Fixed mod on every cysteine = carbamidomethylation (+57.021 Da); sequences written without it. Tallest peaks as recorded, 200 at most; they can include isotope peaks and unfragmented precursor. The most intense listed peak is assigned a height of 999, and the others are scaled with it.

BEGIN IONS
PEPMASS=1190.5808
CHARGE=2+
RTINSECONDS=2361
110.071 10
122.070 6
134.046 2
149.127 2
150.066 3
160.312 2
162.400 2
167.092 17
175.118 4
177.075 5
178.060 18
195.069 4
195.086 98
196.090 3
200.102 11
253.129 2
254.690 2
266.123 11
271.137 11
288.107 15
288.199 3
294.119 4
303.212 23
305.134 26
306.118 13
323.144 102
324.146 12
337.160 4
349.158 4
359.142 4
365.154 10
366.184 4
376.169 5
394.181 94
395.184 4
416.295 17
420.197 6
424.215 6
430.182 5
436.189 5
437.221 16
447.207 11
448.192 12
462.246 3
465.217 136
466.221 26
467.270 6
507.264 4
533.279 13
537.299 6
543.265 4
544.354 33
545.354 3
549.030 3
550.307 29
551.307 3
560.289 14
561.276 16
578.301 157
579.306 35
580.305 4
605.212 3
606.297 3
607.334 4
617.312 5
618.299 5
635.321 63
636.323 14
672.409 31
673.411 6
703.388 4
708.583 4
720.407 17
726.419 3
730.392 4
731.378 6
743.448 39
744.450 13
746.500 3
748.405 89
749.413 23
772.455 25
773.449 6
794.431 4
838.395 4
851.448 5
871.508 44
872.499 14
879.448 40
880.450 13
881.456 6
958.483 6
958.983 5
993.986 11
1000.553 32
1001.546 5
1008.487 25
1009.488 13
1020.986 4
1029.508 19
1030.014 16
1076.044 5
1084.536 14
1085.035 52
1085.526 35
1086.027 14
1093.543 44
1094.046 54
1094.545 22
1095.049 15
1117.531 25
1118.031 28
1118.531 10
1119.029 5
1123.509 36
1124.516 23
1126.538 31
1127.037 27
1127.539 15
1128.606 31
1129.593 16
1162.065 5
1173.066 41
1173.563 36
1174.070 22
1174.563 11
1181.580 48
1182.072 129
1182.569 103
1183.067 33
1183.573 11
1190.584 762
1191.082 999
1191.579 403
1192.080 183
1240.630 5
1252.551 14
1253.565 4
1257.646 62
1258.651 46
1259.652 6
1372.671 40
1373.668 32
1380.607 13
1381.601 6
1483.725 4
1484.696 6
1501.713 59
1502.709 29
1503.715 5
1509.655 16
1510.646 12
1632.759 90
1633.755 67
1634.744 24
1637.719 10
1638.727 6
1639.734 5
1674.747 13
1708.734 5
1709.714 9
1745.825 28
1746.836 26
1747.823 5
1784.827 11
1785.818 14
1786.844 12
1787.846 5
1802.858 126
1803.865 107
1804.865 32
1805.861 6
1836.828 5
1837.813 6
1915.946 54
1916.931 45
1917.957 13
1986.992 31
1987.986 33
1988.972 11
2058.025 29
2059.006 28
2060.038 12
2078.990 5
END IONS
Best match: GHQAALGLMERDQDR(cit)GQQLQQ, probability 0.45 or GHQAALGLMER(cit)DQDRGQQLQQ, probability 0.40
Protein match: Secernin-2 (SCRN2, Q96FV2)
Location: 361-381
Protein's organism: Homo sapiens
Neutral mass: 2379.147 Da
Fragment ions, assuming the first: {"1372.671": "y11", "1501.713": "y12", "1632.759": "y13", "1745.825": "y14", "1802.858": "y15", "1915.946": "y16", "958.483": "y16++", "1986.992": "y17", "993.986": "y17++", "2058.025": "y18", "1029.508": "y18++", "1093.543": "y19++", "1162.065": "y20++", "195.086": "b2", "323.144": "b3", "394.181": "b4", "465.217": "b5", "578.301": "b6", "635.321": "b7", "748.405": "b8", "879.448": "b9", "1008.487": "b10", "1117.531": "b20++", "1484.696": "y12-NH3", "1784.827": "y15-H2O", "1785.818": "y15-NH3", "1020.986": "y18-NH3++", "1084.536": "y19-H2O++", "1085.035": "y19-NH3++", "177.075": "b2-H2O", "305.134": "b3-H2O", "306.118": "b3-NH3", "376.169": "b4-H2O", "447.207": "b5-H2O", "448.192": "b5-NH3", "560.289": "b6-H2O", "561.276": "b6-NH3", "617.312": "b7-H2O", "618.299": "b7-NH3", "730.392": "b8-H2O", "731.378": "b8-NH3", "167.092": "a2", "550.307": "a6", "607.334": "a7", "1181.580": "precursor-H2O++", "1182.072": "precursor-NH3++", "1190.584": "precursor++", "200.102": "internal-QA", "266.123": "internal-HQ", "337.160": "internal-HQA", "110.071": "Imm-H", "196.090": "b2 13C", "324.146": "b3 13C", "395.184": "b4 13C", "466.221": "b5 13C", "551.307": "a6 13C", "579.306": "b6 13C", "580.305": "b6 13C2", "636.323": "b7 13C", "749.413": "b8 13C", "880.450": "b9 13C", "881.456": "b9 13C2", "958.983": "y16++ 13C", "1009.488": "b10 13C", "1030.014": "y18++ 13C", "1094.046": "y19++ 13C", "1094.545": "y19++ 13C2", "1095.049": "y19++ 13C3", "1118.031": "b20++ 13C", "1118.531": "b20++ 13C2", "1119.029": "b20++ 13C3", "1182.569": "precursor-NH3++ 13C", "1183.067": "precursor-NH3++ 13C2", "1183.573": "precursor-NH3++ 13C3", "1191.082": "precursor++ 13C", "1191.579": "precursor++ 13C2", "1192.080": "precursor++ 13C3", "1373.668": "y11 13C", "1502.709": "y12 13C", "1503.715": "y12 13C2", "1633.755": "y13 13C", "1746.836": "y14 13C", "1803.865": "y15 13C", "1804.865": "y15 13C2", "1805.861": "y15 13C3", "1987.986": "y17 13C", "1988.972": "y17 13C2"}

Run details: Species: Homo sapiens. Tandem mass spectra were obtained by HCD.